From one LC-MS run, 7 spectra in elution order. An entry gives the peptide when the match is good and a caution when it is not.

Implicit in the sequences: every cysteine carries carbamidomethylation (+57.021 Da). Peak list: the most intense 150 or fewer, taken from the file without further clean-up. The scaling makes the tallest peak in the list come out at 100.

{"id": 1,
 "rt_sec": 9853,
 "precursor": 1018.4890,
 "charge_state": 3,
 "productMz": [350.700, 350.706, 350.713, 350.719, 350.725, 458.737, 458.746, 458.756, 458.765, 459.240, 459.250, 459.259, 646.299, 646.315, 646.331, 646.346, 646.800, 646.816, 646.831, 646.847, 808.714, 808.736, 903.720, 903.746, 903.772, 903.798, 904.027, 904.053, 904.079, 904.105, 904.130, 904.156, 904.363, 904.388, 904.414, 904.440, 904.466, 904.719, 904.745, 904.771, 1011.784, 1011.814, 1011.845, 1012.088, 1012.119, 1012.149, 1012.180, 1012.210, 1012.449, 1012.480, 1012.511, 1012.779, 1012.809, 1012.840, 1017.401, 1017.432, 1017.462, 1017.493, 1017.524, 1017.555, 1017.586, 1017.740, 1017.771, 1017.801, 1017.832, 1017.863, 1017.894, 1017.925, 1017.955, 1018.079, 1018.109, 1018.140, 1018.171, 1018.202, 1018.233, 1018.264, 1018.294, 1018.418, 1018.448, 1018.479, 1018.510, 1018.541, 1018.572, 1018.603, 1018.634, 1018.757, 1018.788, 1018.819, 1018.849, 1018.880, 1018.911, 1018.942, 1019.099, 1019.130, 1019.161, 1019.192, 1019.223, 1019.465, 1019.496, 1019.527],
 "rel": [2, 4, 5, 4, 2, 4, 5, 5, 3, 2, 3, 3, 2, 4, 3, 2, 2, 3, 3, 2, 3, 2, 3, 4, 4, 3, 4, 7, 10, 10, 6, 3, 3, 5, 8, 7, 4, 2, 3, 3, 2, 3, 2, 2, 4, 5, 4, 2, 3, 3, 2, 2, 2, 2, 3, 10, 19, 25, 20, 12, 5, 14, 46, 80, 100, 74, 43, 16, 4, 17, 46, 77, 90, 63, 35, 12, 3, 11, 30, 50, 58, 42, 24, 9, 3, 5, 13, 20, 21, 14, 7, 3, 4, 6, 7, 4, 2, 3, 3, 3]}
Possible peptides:
  LIDGNDEDLERFVNEYPDTDRQQLR selected as M+3, weak, 60%
Labelled peaks: 350.713 y5++, 458.756 y7++, 646.331 y10++, 1011.814 p-NH3+++, 1017.493 p+++

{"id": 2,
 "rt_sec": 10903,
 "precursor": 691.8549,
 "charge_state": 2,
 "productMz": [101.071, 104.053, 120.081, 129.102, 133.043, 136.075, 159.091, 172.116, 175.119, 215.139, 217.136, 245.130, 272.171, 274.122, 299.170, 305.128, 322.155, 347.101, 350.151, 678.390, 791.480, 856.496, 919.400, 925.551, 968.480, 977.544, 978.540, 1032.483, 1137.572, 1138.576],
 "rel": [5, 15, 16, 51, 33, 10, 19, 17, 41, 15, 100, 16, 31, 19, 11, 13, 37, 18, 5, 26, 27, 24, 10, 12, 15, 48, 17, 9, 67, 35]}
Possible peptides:
  MLCGELYQLVR selected as M+1, very strong, 99%
Chemical formula: C60H100N16O17S2; Matched intensity: 63%; Residues whose order the peaks leave open: M1-L2, G4-E5, Y7-V10
Labelled peaks: 175.119 y1+, 678.390 y5+, 791.480 y6+, 977.544 y8+, 1137.572 y9+, 245.130 b2+, 217.136 a2+, 274.122 internal-LC, 347.101 internal-CGE, 101.071 imm(Q), 104.053 imm(M), 133.043 imm(C(cam)), 136.075 imm(Y), 978.540 y8+ isotope, 1138.576 y9+ isotope

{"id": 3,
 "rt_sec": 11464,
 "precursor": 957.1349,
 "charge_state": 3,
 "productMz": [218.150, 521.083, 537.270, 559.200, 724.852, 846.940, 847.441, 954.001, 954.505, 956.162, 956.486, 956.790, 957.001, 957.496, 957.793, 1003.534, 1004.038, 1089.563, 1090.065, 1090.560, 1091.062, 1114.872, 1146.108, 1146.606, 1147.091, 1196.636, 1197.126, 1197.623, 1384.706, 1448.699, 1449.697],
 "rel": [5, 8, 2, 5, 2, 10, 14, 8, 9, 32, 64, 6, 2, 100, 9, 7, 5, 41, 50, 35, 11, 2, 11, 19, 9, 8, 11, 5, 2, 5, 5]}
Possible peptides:
  SSGDETIGDVTLPAYRGDIVNGIGFDAK selected as M+2, strong, 90%
Chemical formula: C124H195N33O45; Matched intensity: 47%; Residues whose order the peaks leave open: S1-E5, G8-D9, T11-L12, P13-I23, G24-D26, A27-K28
Labelled peaks: 218.150 y2+, 537.270 y5+, 846.940 y16++, 954.001 y18++, 1003.534 y19++, 1089.563 y21++, 1146.108 y22++, 1196.636 y23++, 559.200 b6-H2O+, 847.441 y16++ isotope, 954.505 y18++ isotope, 1004.038 y19++ isotope, 1090.065 y21++ isotope, 1090.560 y21++ 2nd isotope, 1091.062 y21++ 3rd isotope, 1146.606 y22++ isotope

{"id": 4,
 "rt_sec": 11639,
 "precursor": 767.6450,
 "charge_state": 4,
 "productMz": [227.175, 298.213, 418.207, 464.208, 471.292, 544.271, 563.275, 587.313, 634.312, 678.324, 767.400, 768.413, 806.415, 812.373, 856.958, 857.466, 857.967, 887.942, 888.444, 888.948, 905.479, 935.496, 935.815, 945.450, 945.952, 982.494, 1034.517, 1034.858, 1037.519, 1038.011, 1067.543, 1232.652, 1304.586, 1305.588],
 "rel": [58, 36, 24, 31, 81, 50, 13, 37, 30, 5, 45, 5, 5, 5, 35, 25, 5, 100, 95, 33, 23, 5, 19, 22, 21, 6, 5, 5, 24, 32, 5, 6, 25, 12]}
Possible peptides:
  KQATDPGHVSTTMPGNIVDVLVKEGDMVK selected as M+1, weak, 45%
  KQASEPGHISTSMPGNIVDVLVKEGDMVK selected as M+1, weak, 40%
Different peptides fit this precursor.
Labelled peaks (top candidate): 678.324 y6+, 806.415 y7+, 905.479 y8+, 1232.652 y11+, 856.958 y16++, 544.271 b5+, 418.207 b8++, 767.400 p++++, 857.466 y16++ isotope, 857.967 y16++ 2nd isotope

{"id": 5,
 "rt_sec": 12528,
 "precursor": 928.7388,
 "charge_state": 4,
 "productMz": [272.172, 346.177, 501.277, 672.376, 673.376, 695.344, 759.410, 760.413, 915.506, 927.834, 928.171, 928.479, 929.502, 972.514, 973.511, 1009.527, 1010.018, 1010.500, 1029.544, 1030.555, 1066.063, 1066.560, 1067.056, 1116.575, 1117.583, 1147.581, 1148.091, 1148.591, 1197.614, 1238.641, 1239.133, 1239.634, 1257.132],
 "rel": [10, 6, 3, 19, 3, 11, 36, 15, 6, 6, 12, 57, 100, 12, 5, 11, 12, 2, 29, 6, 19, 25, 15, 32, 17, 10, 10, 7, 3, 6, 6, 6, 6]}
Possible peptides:
  M(ox)VVRQPLELTESVEKFDIYVTVSGGGVSGQAGAIR selected as M+3, strong, 90%
Chemical formula: C162H266N44O53S; Matched intensity: 58%; Residues whose order the peaks leave open: M1-V3, R4-D17, V20-V22, G26-V27, G29-R35
Labelled peaks: 672.376 y7+, 759.410 y8+, 915.506 y10+, 972.514 y11+, 1029.544 y12+, 1116.575 y13+, 346.177 b3+, 1009.527 b17++, 1066.063 b18++, 1147.581 b19++, 1197.614 y14-H2O+, 1238.641 b21-H2O++, 673.376 y7+ isotope, 760.413 y8+ isotope, 973.511 y11+ isotope, 1030.555 y12+ isotope, 1066.560 b18++ isotope, 1067.056 b18++ 2nd isotope, 1117.583 y13+ isotope, 1148.091 b19++ isotope, 1148.591 b19++ 2nd isotope, 1239.133 b21-H2O++ isotope, 1239.634 b21-H2O++ 2nd isotope

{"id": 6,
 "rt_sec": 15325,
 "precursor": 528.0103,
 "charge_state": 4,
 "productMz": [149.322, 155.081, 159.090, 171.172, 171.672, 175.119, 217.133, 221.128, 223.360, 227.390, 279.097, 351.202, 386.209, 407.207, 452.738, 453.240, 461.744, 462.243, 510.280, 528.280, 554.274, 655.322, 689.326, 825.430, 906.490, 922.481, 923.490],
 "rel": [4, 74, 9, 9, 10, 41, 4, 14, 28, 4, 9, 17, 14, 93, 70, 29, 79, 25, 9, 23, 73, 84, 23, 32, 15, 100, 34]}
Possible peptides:
  YDLNFAEYGIPGLTFMTR selected as M+1, strong, 90%
Chemical formula: C98H142N22O28S; Matched intensity: 80%; Residues whose order the peaks leave open: Y1-D2, L3-I10, G12-L13, M16-T17
Labelled peaks: 175.119 y1+, 407.207 y3+, 554.274 y4+, 655.322 y5+, 825.430 y7+, 922.481 y8+, 461.744 y8++, 279.097 b2+, 452.738 y8-H2O++, 155.081 internal-PG, 453.240 y8-H2O++ isotope, 462.243 y8++ isotope, 923.490 y8+ isotope

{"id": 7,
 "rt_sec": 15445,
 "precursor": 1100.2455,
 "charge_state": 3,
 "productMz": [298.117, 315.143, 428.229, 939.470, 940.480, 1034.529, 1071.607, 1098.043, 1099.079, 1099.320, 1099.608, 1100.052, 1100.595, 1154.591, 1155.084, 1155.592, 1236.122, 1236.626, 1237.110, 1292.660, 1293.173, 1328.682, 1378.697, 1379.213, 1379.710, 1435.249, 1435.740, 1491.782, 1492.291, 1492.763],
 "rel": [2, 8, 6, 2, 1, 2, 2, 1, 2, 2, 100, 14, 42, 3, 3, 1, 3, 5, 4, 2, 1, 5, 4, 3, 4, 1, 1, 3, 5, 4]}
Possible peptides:
  WQLLTALYLQTSLEDVQQQVHQQAAASAR selected as M+2, strong, 90%
Chemical formula: C145H230N42O46; Matched intensity: 21%; Residues whose order the peaks leave open: W1-Q2, T5-A6, Q10-V20, H21-R29
Labelled peaks: 939.470 y9+, 1098.043 y20++, 1154.591 y21++, 1236.122 y22++, 1292.660 y23++, 1378.697 y25++, 1435.249 y26++, 1491.782 y27++, 315.143 b2+, 428.229 b3+, 298.117 b2-NH3+, 940.480 y9+ isotope, 1155.084 y21++ isotope, 1155.592 y21++ 2nd isotope, 1236.626 y22++ isotope, 1435.740 y26++ isotope, 1492.291 y27++ isotope

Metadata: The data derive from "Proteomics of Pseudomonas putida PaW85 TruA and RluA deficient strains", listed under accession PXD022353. The biological source of the sample is Pseudomonas putida KT2440. Recorded for this sample: strain: PaW85 (KT2440 isogenic); material: whole cells; genotype: wild type; medium: M9 glucose + casamino acids; time: mid-log phase. enzyme=trypsin. The spectra were recorded on LTQ Orbitrap XL.